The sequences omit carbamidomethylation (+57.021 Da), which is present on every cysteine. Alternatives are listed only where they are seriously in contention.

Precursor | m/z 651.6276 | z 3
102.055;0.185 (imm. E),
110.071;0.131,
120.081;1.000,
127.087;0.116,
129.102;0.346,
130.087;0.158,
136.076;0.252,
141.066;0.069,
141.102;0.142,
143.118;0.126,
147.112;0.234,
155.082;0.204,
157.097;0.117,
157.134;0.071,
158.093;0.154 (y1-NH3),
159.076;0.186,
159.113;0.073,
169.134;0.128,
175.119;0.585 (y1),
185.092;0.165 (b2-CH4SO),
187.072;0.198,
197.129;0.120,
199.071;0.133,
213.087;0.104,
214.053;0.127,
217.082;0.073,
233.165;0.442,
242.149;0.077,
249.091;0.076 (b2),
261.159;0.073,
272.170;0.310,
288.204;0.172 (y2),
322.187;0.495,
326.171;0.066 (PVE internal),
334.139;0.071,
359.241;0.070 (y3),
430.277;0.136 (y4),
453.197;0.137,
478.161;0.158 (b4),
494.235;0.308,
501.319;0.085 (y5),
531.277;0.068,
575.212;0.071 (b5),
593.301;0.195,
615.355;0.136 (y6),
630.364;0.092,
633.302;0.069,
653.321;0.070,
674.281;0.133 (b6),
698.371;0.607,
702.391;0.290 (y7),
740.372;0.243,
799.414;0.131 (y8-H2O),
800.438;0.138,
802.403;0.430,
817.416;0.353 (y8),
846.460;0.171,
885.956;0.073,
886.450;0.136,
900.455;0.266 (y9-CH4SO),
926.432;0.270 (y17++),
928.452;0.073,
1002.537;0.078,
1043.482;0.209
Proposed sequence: TM[Oxidation]NDPVESVM[Oxidation]DSNAAALR 0.99
Modifications: oxidation on M2 and oxidation on M10 | Elemental formula: C77H129N23O32S2 | Calculated mass: 1951.8615 Da | Precursor error: -0.3 ppm | Intensity explained: 29% | Protein match: Uncharacterized protein (PTTT1_LOCUS10866, A0A8J9X0C9) | Location: 157-174

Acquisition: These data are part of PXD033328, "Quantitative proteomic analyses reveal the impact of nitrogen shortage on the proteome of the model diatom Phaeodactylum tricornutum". Organism(s): Phaeodactylum tricornutum. The study provides a reference proteome of the model diatom Phaeodactylum tricornutum under nitrogen shortage. Cells were grown for 7 days in triplicate flasks in nitrogen-rich (10N10P) or nitrate-free (00N10P) artificial seawater medium, and proteomes were compared by label-free quantitative proteomics. Sample details: strain: Pt1 CCMP2561; material: cells; time: 7 days. The protease used was trypsin. For these measurements the instrument was Q Exactive HF and fragmentation was done by HCD.